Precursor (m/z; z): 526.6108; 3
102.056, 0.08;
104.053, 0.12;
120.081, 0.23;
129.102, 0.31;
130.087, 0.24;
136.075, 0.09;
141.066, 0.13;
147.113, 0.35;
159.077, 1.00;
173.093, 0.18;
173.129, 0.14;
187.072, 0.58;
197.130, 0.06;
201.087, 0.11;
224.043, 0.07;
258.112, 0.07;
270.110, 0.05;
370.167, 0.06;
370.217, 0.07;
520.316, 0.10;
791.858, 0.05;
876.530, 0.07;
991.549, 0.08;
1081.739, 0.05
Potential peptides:
- DAAESIDSIRPYIK: 0.90
Calculated monoisotopic mass: 1576.8097 Da | Mass error: +0.6 ppm | Bonds covered: 6 of 13 | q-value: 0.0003 | Protein: Pyrroline-5-carboxylate reductase 2 (proI, P54552) | Species: Bacillus subtilis | Neutral mass: 1576.811 Da | Residues whose order the peaks leave open: D1-A2, E4-I6, S8-R10, P11-I13
Fragment matches: a2 at 159.077, b2 at 187.072, y1 at 147.113, y1-18 at 129.102, y1-17 at 130.087, int. AE-28 at 173.093, int. AE at 201.087, y4 at 520.316, imm(Y) at 136.075, y8 at 991.549, imm(E) at 102.056, b3 at 258.112, y7 at 876.530

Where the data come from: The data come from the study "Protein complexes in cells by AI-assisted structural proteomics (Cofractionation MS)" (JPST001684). organism=Bacillus subtilis subsp. subtilis str. 168. Recorded for this sample: strain: 168. enzyme=trypsin. Spectra were acquired on Q Exactive.